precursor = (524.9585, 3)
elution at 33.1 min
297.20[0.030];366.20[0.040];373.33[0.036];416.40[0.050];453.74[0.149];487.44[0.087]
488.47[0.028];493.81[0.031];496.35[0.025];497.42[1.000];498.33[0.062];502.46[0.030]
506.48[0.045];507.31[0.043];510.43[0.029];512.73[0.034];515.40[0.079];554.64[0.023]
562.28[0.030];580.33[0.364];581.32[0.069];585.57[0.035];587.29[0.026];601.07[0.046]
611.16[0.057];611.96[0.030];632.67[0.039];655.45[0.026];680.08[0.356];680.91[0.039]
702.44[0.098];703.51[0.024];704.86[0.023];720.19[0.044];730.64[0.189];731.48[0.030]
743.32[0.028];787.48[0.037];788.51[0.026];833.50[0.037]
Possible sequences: {"ITHIDYKDVDLLK": "very strong"}
Cleavages seen: 7 of 12; Protein match: Small ribosomal subunit protein bS18 (rpsR, P21475); Organism: Bacillus subtilis; Neutral mass: 1571.854 Da; Order taken from the database: H3-D5, V9-D10, L11-K13
Fragment annotation: 373.33 y3, 453.74 y11+++, 487.44 y12+++, 493.81 b8++, 497.42 y8++, 562.28 b5-H2O, 580.33 b5, 581.32 b5 isotope, 587.29 y5, 680.08 y11++, 702.44 y6, 703.51 y6 isotope, 730.64 y12++, 743.32 b6

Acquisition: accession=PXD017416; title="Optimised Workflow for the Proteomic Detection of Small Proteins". Sampled organism(s): Bacillus subtilis subsp. subtilis str. 168. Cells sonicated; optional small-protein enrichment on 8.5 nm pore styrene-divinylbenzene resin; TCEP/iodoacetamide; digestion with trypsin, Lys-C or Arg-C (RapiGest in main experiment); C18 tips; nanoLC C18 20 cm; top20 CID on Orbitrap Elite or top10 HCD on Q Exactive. Experimental condition: strain: 168 trp+; material: cells (intracellular proteins); extract: Arg-C digest; method: LTQ Orbitrap Elite, CID. Proteins were cut into peptides with trypsin. The spectra were recorded with CID fragmentation. MS2 resolution: low (0.5 m/z tolerance).